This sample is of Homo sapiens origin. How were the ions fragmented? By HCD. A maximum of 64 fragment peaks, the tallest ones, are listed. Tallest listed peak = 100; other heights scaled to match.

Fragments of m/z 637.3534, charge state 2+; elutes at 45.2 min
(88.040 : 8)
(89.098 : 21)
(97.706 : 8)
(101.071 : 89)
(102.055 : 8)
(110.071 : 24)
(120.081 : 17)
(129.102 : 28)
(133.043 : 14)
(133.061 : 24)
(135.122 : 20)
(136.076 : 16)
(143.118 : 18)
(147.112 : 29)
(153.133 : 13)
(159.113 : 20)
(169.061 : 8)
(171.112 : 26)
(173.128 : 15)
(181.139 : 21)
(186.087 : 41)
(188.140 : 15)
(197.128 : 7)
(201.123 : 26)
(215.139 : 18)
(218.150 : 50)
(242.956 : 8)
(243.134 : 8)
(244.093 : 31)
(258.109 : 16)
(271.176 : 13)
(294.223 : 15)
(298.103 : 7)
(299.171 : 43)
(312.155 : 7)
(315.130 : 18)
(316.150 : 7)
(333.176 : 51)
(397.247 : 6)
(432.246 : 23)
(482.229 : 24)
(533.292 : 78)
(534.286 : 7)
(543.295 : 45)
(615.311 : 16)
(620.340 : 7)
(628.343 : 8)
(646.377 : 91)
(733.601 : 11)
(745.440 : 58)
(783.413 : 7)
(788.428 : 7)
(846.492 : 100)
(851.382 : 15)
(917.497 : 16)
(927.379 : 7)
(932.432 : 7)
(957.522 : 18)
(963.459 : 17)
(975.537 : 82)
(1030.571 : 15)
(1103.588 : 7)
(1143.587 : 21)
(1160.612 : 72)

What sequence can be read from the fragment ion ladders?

Given a precursor m/z of 637.3534 and a charge of 2+, the neutral mass equals 1272.692 Da.

From the C-terminus, the y series, with water plus one proton (19.018) as its origin:
y1 147.112: +128.094 = K
y2 218.150: +71.038 = A
y3 333.176: +115.026 = D
y4 432.246: +99.070 = V
y5 533.292: +101.046 = T
y6 646.377: +113.085 = L/I
y7 745.440: +99.063 = V
y8 846.492: +101.052 = T
y9 975.537: +129.045 = E
y10 1103.588: +128.051 = Q
y11 1160.612: +57.024 = G
Last y -> MH+ (whole peptide): 113.09 = L/I

We read the b series from the N-terminus, starting from a proton (1.007):
b2 171.112: +170.105 = possibly A + V, or G + L/I (order not shown)
b3 299.171: +128.059 = Q

The matching peptide is IGQETVITVDAK; 1272.693 Da is its calculated mass. The ladders do not distinguish L from I.

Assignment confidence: firm, 99%
Peak labels: 846.492 [y8]; 646.377 [y6]; 101.071 [Q immonium]; 975.537 [y9]; 533.292 [y5]; 1160.612 [y11]; 745.440 [y7]; 333.176 [y3]; 218.150 [y2]; 543.295 [y10-H2O++]; 299.171 [b3]; 186.087 [internal GQ]; 147.112 [y1]; 129.102 [y1-H2O]; 201.123 [y2-NH3]; 171.112 [b2]; 432.246 [y4]; 1143.587 [y11-NH3]; 957.522 [y9-H2O]; 215.139 [internal IT]; 315.130 [internal GQE]; 143.118 [a2]; 258.109 [internal QE]; 271.176 [a3]; 628.343 [precursor-H2O++]; 88.040 [D immonium]; 102.055 [E immonium]; 316.150 [y3-NH3]; 197.128 [internal IT-H2O]; 1103.588 [y10]